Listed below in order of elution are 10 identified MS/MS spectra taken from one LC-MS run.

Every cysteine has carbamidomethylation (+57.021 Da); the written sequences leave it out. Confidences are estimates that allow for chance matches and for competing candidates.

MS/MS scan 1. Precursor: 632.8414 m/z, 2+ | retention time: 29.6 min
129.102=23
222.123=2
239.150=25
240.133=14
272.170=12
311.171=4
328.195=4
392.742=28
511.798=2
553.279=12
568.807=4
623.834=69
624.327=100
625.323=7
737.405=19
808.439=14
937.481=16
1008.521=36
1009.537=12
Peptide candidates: {"QKAEALAGSHPR": "99%"}
Bonds covered: 8 of 11; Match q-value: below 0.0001; Neutral mass: 1263.668 Da; Order taken from the database: G8-H10, P11-R12
Marked peaks: 624.33 = y6, 623.83 = precursor-H2O^2, 1008.52 = y10, 239.15 = b2-H2O, 737.41 = y7, 937.48 = y9, 808.44 = y8, 240.13 = b2-NH3, 553.28 = y5, 272.17 = y2, 568.81 = y11^2, 311.17 = b3-NH3, 328.20 = b3

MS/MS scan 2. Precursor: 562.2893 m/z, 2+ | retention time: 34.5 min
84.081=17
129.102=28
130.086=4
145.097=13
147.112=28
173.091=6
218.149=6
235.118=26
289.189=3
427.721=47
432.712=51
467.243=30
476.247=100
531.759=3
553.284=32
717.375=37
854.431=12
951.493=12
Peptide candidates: {"ATPHGEIEAAK": "99%"}
Bonds covered: 6 of 10; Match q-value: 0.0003; Neutral mass: 1122.564 Da; Order taken from the database: A1-T2, G5-E8
Marked peaks: 476.25 = y9^2, 427.72 = y8^2, 717.38 = y7, 553.28 = precursor-H2O^2, 467.24 = y9-H2O^2, 147.11 = y1, 129.10 = y1-H2O, 235.12 = internal PH, 84.08 = K-NH3 immonium, 145.10 = a2, 854.43 = y8, 951.49 = y9, 173.09 = b2, 218.15 = y2, 130.09 = y1-NH3, 289.19 = y3

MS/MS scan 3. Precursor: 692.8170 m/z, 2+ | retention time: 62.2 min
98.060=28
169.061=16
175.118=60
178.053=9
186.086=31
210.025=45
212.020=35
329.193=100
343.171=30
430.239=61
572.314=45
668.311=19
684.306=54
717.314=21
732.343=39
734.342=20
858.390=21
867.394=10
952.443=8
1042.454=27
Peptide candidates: {"RADTSADNTFMR": "90%"}
Bonds covered: 3 of 11; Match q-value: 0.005; Neutral mass: 1383.619 Da; Order taken from the database: R1-D3, T4-D7, N8-M11
Marked peaks: 175.12 = y1, 684.31 = precursor-NH3^2, 343.17 = b3, 1042.45 = y9, 717.31 = b7, 668.31 = y5

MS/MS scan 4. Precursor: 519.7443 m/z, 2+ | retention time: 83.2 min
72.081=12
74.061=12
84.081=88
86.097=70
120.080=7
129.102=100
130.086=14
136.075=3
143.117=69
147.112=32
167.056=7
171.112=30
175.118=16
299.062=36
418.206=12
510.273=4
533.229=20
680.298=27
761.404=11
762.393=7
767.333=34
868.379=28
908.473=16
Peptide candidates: {"GLTSFDQDR": "99%"}
Bonds covered: 6 of 8; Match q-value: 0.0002; Neutral mass: 1037.474 Da; Order taken from the database: G1-L2, Q7-D8
Marked peaks: 86.10 = L/I immonium, 143.12 = a2, 767.33 = y6, 171.11 = b2, 868.38 = y7, 680.30 = y5, 533.23 = y4, 175.12 = y1, 418.21 = y3, 74.06 = T immonium, 120.08 = F immonium

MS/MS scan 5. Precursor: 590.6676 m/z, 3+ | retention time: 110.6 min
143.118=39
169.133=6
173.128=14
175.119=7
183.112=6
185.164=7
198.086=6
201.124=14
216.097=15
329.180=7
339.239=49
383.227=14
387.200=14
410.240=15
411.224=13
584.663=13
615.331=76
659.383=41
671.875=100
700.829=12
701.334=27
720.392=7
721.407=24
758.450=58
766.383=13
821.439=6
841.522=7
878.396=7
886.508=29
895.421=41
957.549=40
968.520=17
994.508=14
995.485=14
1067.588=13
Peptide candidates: {"QSLVLGSQAQVENLRK": "99%"}
Bonds covered: 8 of 15; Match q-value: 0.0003; Neutral mass: 1768.981 Da; Order taken from the database: Q1-S2, G6-Q8, E12-K16
Marked peaks: 671.88 = y12^2, 615.33 = y11^2, 758.45 = y6, 659.38 = y5, 957.55 = y8, 886.51 = y7, 721.41 = y13^2, 216.10 = b2, 410.24 = b4-H2O, 173.13 = internal SL-CO, 201.12 = internal SL, 1067.59 = y9-H2O, 411.22 = b4-NH3, 584.66 = precursor-H2O^3, 329.18 = b3, 198.09 = b2-H2O, 183.11 = internal SL-H2O

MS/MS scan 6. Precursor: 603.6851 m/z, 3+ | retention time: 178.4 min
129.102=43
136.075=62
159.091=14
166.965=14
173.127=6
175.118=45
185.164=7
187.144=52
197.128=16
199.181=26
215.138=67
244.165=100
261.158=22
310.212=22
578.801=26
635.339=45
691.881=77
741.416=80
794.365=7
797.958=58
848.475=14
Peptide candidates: {"LTIVLITHEMDVIRR": "99%"}
Bonds covered: 7 of 14; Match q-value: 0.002; Neutral mass: 1808.033 Da; Order taken from the database: T7-R14
Marked peaks: 741.42 = y12^2, 691.88 = y11^2, 215.14 = b2, 797.96 = y13^2, 187.14 = a2, 175.12 = y1, 635.34 = y10^2, 578.80 = y9^2, 310.21 = b3-H2O, 197.13 = b2-H2O, 848.48 = y14^2

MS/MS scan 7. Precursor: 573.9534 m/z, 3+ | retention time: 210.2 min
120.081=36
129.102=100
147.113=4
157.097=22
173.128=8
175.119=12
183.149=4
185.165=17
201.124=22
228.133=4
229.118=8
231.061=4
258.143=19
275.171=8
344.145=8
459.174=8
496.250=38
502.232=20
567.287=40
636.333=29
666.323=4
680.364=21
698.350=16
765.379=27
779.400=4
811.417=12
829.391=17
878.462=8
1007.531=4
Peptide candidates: {"GVDDLDLNLEDFVQK": "90%"}
Bonds covered: 6 of 14; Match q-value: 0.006; Neutral mass: 1718.838 Da; Order taken from the database: G1-V2, D3-N8, D11-V13
Marked peaks: 129.10 = a2, 120.08 = F immonium, 636.33 = y5, 765.38 = y6, 157.10 = b2, 201.12 = internal DL-CO, 258.14 = y2-NH3, 229.12 = internal DL, 344.15 = internal DDL, 275.17 = y2, 878.46 = y7, 459.17 = internal DDLD, 231.06 = internal DD, 147.11 = y1, 228.13 = internal LN

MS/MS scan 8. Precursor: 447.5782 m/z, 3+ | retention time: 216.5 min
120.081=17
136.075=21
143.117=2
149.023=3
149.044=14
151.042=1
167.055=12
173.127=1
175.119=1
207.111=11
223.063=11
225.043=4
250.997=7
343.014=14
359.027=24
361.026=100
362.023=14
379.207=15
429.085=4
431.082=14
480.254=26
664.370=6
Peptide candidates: {"AYTVIEAITGFR": "90%"}
Bonds covered: 4 of 11; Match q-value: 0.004; Neutral mass: 1339.713 Da; Order taken from the database: A1-E6, A7-I8, G10-F11
Marked peaks: 480.25 = y4, 136.08 = Y immonium, 120.08 = F immonium, 379.21 = y3, 207.11 = a2, 664.37 = y6, 175.12 = y1

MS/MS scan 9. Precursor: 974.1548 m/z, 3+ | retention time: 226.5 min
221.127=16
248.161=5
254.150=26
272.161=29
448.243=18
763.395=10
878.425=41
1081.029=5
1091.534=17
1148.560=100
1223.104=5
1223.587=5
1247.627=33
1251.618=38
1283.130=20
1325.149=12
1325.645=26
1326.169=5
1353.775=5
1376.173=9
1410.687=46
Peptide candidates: {"GLTFGGNLAATAHDAIYVGNVDMALAETK": "90%"}
Bonds covered: 12 of 28; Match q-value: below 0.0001; Neutral mass: 2919.443 Da; Order taken from the database: G1-T3, G6-L8, A9-I16, N20-V21, M23-L25, A26-E27, T28-K29
Marked peaks: 1148.56 = y11, 1410.69 = y13, 878.43 = y8, 1251.62 = y25^2, 1247.63 = y12, 272.16 = b3, 254.15 = b3-H2O, 1325.65 = y26^2 iso1, 448.24 = y4, 1091.53 = y10, 1325.15 = y26^2, 763.40 = y7, 1223.10 = y24^2, 1081.03 = y21^2, 248.16 = y2

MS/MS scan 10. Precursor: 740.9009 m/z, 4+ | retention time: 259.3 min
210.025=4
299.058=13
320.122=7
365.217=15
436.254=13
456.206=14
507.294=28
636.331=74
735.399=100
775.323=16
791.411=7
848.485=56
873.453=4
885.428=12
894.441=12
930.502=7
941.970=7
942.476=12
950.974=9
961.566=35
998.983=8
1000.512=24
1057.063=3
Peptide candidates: {"FGDPETQPVMLRLESSLVLLVEAAFAK": "90%"}
Bonds covered: 11 of 26; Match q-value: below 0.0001; Neutral mass: 2959.574 Da; Order taken from the database: F1-D3, P4-Q7, P8-S16, F25-K27
Marked peaks: 735.40 = y7, 636.33 = y6, 848.49 = y8, 961.57 = y9, 507.29 = y5, 1000.51 = b18^2, 775.32 = b7, 365.22 = y3, 456.21 = internal PETQ, 436.25 = y4, 894.44 = b16^2, 885.43 = b16-H2O^2, 942.48 = b17-NH3^2, 950.97 = b17^2, 320.12 = b3, 941.97 = b17-H2O^2, 1057.06 = b19^2

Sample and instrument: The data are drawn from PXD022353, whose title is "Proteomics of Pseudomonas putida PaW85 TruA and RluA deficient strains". Species of origin: Pseudomonas putida KT2440. Conditions of this sample: strain: PaW85 (KT2440 isogenic); material: whole cells; genotype: truA deletion; medium: M9 glucose + casamino acids; time: mid-log phase. Protease used: trypsin. Tandem mass spectra were obtained on LTQ Orbitrap XL.